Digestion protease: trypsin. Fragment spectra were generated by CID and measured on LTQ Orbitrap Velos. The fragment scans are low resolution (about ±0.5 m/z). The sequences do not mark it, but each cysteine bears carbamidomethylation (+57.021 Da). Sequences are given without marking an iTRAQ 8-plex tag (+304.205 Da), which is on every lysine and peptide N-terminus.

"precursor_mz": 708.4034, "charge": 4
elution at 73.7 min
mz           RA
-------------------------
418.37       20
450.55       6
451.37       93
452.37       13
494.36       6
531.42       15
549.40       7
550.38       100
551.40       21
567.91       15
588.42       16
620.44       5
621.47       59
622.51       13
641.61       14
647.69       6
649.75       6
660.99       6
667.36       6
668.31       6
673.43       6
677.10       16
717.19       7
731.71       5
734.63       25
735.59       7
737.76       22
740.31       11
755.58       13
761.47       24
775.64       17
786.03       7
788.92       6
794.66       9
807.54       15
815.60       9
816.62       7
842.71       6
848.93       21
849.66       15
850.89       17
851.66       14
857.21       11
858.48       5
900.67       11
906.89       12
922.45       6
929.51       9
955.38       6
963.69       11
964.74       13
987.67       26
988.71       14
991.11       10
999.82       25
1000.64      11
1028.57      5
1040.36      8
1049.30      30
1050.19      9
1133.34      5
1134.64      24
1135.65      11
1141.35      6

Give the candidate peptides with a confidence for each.
IIGINGDFFANM[Oxidation]VVDAVLAVK
Probability correct: 99%

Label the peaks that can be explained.
418.37 → b1
451.37 → y1
452.37 → y1 13C
531.42 → b2
550.38 → y2
551.40 → y2 13C
588.42 → b3
621.47 → y3
622.51 → y3 13C
677.10 → b10²⁺
734.63 → y4
735.59 → y4 13C
740.31 → y11²⁺
775.64 → y12²⁺
807.54 → b12²⁺
815.60 → b5
848.93 → y13²⁺
857.21 → b13²⁺
987.67 → b7
988.71 → b7 13C
999.82 → b16²⁺ or y16-H2O²⁺
1049.30 → b17²⁺
1134.64 → b8
1135.65 → b8 13C
1141.35 → b19²⁺

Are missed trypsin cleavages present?
No site was missed.

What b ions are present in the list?
b1, b2, b3, b5, b7, b8, b10, b12, b13, b17 and b19.